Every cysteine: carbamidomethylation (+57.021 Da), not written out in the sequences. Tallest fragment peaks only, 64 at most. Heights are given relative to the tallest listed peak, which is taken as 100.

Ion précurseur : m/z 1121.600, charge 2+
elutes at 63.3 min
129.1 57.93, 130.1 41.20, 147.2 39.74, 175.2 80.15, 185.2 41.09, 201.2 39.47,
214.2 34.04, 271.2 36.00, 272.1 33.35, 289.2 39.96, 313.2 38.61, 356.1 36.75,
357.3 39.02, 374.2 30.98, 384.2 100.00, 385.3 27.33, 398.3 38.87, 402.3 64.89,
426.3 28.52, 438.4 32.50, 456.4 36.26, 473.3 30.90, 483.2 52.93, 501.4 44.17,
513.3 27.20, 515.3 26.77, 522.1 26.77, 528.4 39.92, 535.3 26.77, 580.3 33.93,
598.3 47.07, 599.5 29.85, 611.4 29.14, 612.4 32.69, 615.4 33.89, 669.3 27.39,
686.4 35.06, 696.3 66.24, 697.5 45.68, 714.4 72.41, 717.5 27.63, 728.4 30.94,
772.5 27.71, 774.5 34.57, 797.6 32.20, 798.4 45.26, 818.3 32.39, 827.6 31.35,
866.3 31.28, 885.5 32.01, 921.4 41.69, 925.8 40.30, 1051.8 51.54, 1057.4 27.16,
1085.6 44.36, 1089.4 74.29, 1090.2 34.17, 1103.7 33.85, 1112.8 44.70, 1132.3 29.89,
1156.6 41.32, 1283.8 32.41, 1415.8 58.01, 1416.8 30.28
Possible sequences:
#1 SGGSIVNVLPESAKEGSVEAAIK | 0.90
Elemental formula: C96H164N26O35
Monoisotopic mass: 2241.1852 Da
Explained intensity: 26%
Backbone bonds with an ion: 9 of 22
Taxon: Mycolicibacterium smegmatis
Measured neutral mass: 2241.185 Da
Fragment matches: [(147.2, "y1"), (402.3, "y4"), (717.5, "y7"), (774.5, "y8"), (1415.8, "y14"), (289.2, "b4"), (501.4, "b6"), (615.4, "b7"), (714.4, "b8"), (827.6, "b9"), (513.3, "y5-18"), (271.2, "b4-18"), (598.3, "b7-17"), (473.3, "a6"), (1112.8, "precursor-18^2+"), (1416.8, "y14 isotope")]

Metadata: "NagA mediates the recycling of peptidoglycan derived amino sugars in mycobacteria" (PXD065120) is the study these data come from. The sample was obtained from Mycolicibacterium smegmatis. Experimental condition: material: whole cells; medium: Middlebrook 7H9; time: mid-exponential phase (OD600 0.8); genotype: wild type. Protein digestion was performed with trypsin. Acquisition instrument: Orbitrap Fusion. Fragments were measured at unit resolution, so match them within 0.5 m/z.